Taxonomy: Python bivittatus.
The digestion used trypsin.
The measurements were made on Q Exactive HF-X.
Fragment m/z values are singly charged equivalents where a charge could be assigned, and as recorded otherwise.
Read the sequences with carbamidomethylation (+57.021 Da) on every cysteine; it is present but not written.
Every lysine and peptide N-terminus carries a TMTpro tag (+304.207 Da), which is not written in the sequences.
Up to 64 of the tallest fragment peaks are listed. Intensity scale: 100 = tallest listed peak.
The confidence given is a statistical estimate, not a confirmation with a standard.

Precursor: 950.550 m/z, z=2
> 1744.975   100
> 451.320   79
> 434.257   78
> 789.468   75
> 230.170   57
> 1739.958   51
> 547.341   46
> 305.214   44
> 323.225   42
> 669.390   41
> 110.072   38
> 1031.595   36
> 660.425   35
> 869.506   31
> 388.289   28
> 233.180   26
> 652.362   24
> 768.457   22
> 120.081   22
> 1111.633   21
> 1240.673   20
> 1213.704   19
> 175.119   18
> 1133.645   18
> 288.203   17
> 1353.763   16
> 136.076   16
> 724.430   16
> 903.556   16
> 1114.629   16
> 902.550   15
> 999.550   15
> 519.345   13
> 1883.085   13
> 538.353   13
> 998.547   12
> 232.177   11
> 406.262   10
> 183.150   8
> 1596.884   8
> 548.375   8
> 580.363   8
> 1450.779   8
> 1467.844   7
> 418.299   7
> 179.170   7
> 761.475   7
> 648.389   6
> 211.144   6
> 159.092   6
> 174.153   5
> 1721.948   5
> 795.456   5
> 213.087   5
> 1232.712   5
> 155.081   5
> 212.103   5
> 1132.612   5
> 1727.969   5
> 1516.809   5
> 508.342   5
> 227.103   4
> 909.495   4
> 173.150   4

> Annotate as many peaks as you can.
451.320 y1 | 669.390 y2 | 768.457 y3 | 869.506 y4 | 998.547 y5 | 1111.633 y6 | 1240.673 y7 | 1353.763 y8 | 434.257 b1 | 547.341 b2 | 660.425 b3 | 789.468 b4 | 902.550 b5 | 1031.595 b6 | 652.362 y2-NH3 | 1114.629 b7-H2O | 1213.704 b8-H2O | 406.262 a1 | 519.345 a2 | 761.475 a4 | 159.092 immonium W | 305.214 whole tag | 903.556 b5 isotope | 999.550 y5 isotope

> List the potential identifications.
EILEIETVW[Dioxidation]K 0.90

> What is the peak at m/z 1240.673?
Assignment for m/z 1240.673: y7, i.e. the last 7 residues (EIETVWK), charge 1+.

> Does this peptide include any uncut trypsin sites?
No missed cleavages.

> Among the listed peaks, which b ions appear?
b1, b2, b3, b4, b5 and b6.